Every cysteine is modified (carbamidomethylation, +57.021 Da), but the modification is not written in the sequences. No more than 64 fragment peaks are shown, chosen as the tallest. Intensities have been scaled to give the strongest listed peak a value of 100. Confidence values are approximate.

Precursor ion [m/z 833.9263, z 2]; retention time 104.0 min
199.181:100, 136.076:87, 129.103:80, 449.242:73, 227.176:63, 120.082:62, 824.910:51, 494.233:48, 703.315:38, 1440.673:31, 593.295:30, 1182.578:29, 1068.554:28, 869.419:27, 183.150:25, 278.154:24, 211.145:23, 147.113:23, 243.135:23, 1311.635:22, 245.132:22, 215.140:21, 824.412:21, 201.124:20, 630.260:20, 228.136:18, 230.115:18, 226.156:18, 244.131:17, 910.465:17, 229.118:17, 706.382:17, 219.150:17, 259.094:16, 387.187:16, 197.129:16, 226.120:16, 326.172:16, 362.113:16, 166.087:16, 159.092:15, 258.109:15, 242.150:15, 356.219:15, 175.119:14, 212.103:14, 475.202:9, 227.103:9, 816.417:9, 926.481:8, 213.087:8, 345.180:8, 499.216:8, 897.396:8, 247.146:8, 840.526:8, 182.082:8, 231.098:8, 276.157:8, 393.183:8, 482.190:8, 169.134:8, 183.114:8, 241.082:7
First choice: ILEENGTGFLVTDKM
Confidence: 0.99
Other possibilities: none in contention
PTMs: none | Molecular formula: C73H119N17O25S | Monoisotopic mass: 1665.8284 Da | Error: +5.8 ppm | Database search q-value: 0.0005 | Specificity: one end was not made by the enzyme
What each peak is: {"imm F": 120.08, "a2": 199.18, "b2": 227.18, "y2": 278.15, "internal TDK": 345.18, "b3": 356.22, "y3": 393.18, "y4": 494.23, "y5": 593.30, "y6": 706.38, "parent-H2O(2+)": 824.91, "y8": 910.47, "y10": 1068.55, "y11": 1182.58, "y12": 1311.64, "y13": 1440.67}

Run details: Sampled organism(s): Nematostella vectensis. Three female polyps per tube frozen in liquid nitrogen, lysed in 8 M urea/400 mM ammonium bicarbonate, centrifuged, BCA assay; 10 µg protein analysed by LC-MS/MS on Q Exactive Plus, label-free quantification, technical triplicates. Cleavage enzyme: trypsin. The data were collected using HCD fragmentation.